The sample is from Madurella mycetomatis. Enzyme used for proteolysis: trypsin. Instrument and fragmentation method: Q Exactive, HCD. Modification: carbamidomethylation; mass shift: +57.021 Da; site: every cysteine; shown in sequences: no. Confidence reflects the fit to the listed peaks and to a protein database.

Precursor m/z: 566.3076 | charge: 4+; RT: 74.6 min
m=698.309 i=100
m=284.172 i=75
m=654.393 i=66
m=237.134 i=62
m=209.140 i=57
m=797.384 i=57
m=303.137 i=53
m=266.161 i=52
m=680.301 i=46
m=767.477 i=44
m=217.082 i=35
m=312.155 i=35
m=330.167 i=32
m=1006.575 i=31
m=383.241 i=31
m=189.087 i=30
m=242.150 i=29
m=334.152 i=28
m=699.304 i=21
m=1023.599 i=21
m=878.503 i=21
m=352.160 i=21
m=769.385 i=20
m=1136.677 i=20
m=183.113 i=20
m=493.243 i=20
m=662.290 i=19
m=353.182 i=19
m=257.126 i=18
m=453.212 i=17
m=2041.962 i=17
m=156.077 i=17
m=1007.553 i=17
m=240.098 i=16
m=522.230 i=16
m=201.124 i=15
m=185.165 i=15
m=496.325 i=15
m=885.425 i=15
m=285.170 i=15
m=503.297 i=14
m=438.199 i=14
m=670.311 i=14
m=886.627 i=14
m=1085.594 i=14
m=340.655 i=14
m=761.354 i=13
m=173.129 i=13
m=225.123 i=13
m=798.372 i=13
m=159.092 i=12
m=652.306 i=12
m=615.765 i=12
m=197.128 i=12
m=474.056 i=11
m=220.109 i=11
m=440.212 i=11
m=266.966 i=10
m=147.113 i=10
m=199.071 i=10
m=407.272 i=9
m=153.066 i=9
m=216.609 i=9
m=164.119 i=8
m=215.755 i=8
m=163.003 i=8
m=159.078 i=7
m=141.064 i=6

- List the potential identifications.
  #1 HVDTSTGVLSELQQLSALVHK (confidence 99%)

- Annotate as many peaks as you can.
  y1 (147.113) | y2 (284.172) | y3 (383.241) | y4 (496.325) | y6 (654.393) | y7 (767.477) | y9 (1023.599) | y10 (1136.677) | b2 (237.134) | b3 (352.160) | b4 (453.212) | b7 (698.309) | b8 (797.384) | y2-H2O (266.161) | y8-NH3 (878.503) | y9-NH3 (1006.575) | y9-H2O²⁺ (503.297) | b3-H2O (334.152) | b5-H2O (522.230) | b7-H2O (680.301) | b7-H2O²⁺ (340.655) | a2 (209.140) | a7 (670.311) | a8 (769.385) | TG-H2O internal (141.064) | TG internal (159.078) | LS-CO internal (173.129) | LS-H2O internal (183.113) | TS internal (189.087) | DT-H2O internal (199.071) | LS internal (201.124) | DT internal (217.082) | LQ internal (242.150) | QQ internal (257.126) | LSE-H2O internal (312.155) | LSE internal (330.167)

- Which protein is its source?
  alanine--glyoxylate transaminase (MMYC01_208242, A0A175VRX9), residues 218 to 238.

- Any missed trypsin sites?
  Zero missed sites.